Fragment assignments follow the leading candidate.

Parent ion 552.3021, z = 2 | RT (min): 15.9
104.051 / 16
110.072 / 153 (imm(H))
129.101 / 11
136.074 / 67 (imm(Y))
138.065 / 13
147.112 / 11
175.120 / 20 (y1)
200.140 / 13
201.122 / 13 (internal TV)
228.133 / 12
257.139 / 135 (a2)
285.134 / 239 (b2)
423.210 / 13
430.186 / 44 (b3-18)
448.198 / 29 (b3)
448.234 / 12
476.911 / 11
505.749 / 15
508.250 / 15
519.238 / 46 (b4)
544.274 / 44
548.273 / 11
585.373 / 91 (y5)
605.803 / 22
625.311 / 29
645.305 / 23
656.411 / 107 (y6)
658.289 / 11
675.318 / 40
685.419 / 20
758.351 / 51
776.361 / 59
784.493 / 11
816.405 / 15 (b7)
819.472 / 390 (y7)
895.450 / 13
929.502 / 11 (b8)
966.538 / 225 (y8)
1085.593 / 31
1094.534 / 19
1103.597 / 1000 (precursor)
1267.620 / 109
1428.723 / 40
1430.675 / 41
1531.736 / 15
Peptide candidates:
1. HFYAPTVLR 99%
Intensity explained: 78% | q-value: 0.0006 | Precursor neutral mass: 1102.590 Da

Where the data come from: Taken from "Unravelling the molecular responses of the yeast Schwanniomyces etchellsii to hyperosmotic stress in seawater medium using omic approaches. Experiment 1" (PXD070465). Sample conditions: organism: Schwanniomyces etchellsii; strain: CECT 11406; material: yeast cells. Proteins were proteolysed with trypsin. Mass spectrometer used: TripleTOF 6600+.